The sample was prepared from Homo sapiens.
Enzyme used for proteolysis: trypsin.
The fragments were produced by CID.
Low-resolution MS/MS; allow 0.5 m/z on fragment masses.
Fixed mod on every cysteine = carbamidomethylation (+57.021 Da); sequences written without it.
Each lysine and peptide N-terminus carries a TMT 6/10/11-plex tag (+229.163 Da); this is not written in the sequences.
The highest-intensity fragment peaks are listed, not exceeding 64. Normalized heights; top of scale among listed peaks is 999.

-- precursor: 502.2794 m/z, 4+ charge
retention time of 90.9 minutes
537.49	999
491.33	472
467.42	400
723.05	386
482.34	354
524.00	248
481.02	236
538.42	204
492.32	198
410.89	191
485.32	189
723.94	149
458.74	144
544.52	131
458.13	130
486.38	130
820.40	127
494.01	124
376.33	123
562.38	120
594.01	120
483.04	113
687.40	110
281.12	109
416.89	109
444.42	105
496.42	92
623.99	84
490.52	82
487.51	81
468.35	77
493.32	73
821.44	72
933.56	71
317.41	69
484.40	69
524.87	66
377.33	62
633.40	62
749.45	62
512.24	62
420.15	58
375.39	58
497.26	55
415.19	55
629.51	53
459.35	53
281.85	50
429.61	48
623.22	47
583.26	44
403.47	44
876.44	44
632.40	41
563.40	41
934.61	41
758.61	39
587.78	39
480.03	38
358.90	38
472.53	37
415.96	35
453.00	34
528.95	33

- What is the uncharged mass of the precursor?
  In daltons, 2005.088, from (m/z − 1.00728) × 4.

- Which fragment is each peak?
  y1 at 376.33; y2 at 491.33; y3 at 562.38; y4 at 633.40; y6^2 at 416.89; y7^2 at 481.02; y8^2 at 537.49; y9^2 at 594.01; y10^2 at 629.51; b5 at 749.45; b6 at 820.40; b6^2 at 410.89; b7 at 933.56; b7^2 at 467.42; b8^2 at 524.00; b12^2 at 723.05; y2 13C at 492.32; y3 13C at 563.40; b6 13C at 821.44; b7 13C at 934.61

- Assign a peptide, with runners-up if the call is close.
  GSYPDAILQAQAADK
P(correct): 99%
Alternatives: -

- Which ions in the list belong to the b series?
  b5, b6, b7, b8 and b12.

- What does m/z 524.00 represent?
  mz=524.00; ion=b8^2; description=the first 8 residues (GSYPDAIL), charge 2+

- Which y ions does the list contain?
  y1, y2, y3, y4, y6, y7, y8, y9 and y10.